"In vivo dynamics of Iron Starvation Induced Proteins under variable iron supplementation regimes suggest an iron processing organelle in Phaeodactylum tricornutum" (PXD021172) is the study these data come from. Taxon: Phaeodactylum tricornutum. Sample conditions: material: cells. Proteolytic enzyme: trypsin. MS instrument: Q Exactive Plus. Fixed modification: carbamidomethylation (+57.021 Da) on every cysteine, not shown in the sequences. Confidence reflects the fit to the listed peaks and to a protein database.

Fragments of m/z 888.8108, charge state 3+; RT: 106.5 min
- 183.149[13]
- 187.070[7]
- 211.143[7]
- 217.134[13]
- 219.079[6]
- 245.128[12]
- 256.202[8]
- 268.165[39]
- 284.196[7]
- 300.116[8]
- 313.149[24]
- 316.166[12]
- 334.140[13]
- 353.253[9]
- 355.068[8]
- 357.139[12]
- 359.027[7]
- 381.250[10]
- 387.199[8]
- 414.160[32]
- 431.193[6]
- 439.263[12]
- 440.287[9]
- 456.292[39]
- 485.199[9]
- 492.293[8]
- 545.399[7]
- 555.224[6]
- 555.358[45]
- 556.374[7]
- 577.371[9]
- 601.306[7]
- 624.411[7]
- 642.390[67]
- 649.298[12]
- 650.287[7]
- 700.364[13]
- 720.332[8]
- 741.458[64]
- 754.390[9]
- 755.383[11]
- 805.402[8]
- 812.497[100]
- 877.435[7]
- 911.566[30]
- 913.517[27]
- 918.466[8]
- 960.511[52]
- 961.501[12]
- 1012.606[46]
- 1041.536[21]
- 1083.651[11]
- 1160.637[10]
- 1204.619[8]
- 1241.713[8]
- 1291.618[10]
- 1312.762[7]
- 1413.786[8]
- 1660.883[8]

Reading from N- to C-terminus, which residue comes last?
Arginine, R.

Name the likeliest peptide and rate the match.
DAFPFAAISM[Oxidation]ALTASAATVAVSVPAIR - 99%

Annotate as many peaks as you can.
b2: 187.07
FP-CO internal: 217.13
M[Oxidation]A internal: 219.08
FP internal: 245.13
VPA internal: 268.17
AFP internal: 316.17
b3: 334.14
VPAI internal: 381.25
PFAA internal: 387.20
b4: 431.19
y4-NH3: 439.26
y4: 456.29
y5: 555.36
y6: 642.39
b6: 649.30
b7: 720.33
y7: 741.46
y8: 812.50
y9: 911.57
y10: 1012.61
y11: 1083.65
y13: 1241.71
y14: 1312.76
y15: 1413.79

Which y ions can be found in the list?
y4, y5, y6, y7, y8, y9, y10, y11, y13, y14 and y15.

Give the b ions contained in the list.
b2, b3, b4, b6 and b7.